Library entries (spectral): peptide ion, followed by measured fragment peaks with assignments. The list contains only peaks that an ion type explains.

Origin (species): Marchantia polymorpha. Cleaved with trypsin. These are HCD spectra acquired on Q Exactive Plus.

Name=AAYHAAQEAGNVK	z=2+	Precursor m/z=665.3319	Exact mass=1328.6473
#Product m/z	Rel. Int.	ion
110.071	0.724	imm H
115.087	0.124	a2
129.102	0.635	y1-H2O
130.086	0.264	y1-NH3
136.076	0.555	imm Y
143.082	0.099	b2
147.113	0.571	y1
209.104	0.100	int. HA
246.182	0.177	y2
273.134	0.086	int. YH-CO
301.129	0.167	int. YH
372.167	0.089	int. AYH
399.236	0.164	y4-H2O
415.208	0.282	a4
417.247	0.115	y4
443.202	0.467	b4
486.244	0.139	a5
488.282	0.173	y5
504.255	0.073	y10-NH3²⁺
512.762	0.983	y10²⁺
514.240	0.309	b5
585.282	0.194	b6
592.286	0.110	b12²⁺
594.294	0.371	y11²⁺
617.325	0.126	y6
621.298	0.065	y12-NH3²⁺
629.812	0.068	y12²⁺
656.314	0.143	precursor-H2O²⁺
656.817	0.204	precursor-NH3²⁺
745.380	0.132	y7
816.423	0.503	y8
842.378	0.163	b8
887.457	1.000	y9
913.422	0.087	b9
970.439	0.144	b10
1024.513	0.206	y10
1084.482	0.252	b11
1183.531	0.078	b12
$$$$
Assignment confidence: very high

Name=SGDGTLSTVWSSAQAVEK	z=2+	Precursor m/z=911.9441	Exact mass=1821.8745
#Product m/z	Rel. Int.	ion
129.102	0.060	y1-H2O
130.086	0.043	y1-NH3
145.060	0.055	b2
147.112	0.110	y1
159.076	0.031	int. GT
159.092	0.027	imm W
201.123	0.053	int. LS
215.138	0.031	int. TL
254.149	0.107	int. GTL-H2O
256.092	0.043	int. DGT-H2O
258.144	0.108	y2-H2O
260.086	0.088	b3
272.159	0.038	int. GTL
274.101	0.038	int. DGT
276.155	0.167	y2
300.154	0.030	int. AVE
317.109	0.053	b4
359.194	0.037	int. GTLS
375.224	0.109	y3
400.145	0.409	b5-H2O
418.156	0.164	b5
446.260	0.197	y4
503.245	0.083	a6
513.230	0.386	b6-H2O
531.240	0.165	b6
544.271	0.048	y10-NH3²⁺
557.295	0.042	y5-NH3
574.319	0.100	y5
600.261	0.126	b7-H2O
618.272	0.067	b7
645.355	0.111	y6
701.309	0.099	b8-H2O
719.318	0.036	b8
732.387	0.201	y7
800.375	0.139	b9-H2O
818.386	0.037	b9
819.418	0.516	y8
902.934	0.033	precursor-H2O²⁺
986.456	0.029	b10-H2O
987.479	0.042	y9-H2O
1004.464	0.025	b10
1005.498	1.000	y9
1104.566	0.323	y10
1205.614	0.324	y11
1274.641	0.040	y12-H2O
1275.611	0.046	y12-NH3
1292.645	0.620	y12
1405.725	0.207	y13
$$$$
Assignment confidence: very high